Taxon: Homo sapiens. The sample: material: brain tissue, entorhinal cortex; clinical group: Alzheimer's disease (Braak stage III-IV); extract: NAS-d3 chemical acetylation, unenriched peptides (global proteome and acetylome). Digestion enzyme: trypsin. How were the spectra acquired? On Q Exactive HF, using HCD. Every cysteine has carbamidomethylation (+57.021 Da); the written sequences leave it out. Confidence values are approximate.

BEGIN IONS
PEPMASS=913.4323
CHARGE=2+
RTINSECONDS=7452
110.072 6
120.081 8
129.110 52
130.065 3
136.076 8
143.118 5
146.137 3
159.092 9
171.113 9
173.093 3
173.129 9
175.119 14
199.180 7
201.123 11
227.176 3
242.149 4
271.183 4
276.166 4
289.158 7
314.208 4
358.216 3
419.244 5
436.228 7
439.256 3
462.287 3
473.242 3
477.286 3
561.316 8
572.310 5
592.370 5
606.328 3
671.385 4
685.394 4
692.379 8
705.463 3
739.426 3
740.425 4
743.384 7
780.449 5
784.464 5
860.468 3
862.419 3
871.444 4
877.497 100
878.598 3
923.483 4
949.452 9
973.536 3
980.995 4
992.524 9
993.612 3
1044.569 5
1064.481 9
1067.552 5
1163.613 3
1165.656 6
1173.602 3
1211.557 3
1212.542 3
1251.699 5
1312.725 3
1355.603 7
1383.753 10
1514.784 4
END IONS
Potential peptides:
1. AVATQGSFN[+0.9840]SWDWVTR: very high
Calculated monoisotopic mass: 1824.8431 Da; Precursor error: +3.8 ppm; Cleavages seen: 10 of 15; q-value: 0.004; Source protein: Contactin-associated protein 1 (CNTNAP1, P78357); Position in protein: 84-99; Measured neutral mass: 1824.850 Da; Residues the ladder does not order: A1-V2, T4-Q5, G6-S7, W11-D12, W13-V14
Labelled peaks: 175.12 -> y1 +R | 276.17 -> y2 +T | 561.32 -> y4 +WV | 862.42 -> y6 +WD | 949.45 -> y7 +S | 1064.48 -> y8 +N[+0.9840] | 1211.56 -> y9 +F | 1355.60 -> y11 +GS | 171.11 -> b2 +AV | 242.15 -> b3 +A | 143.12 -> a2 | 120.08 -> immonium F | 159.09 -> immonium W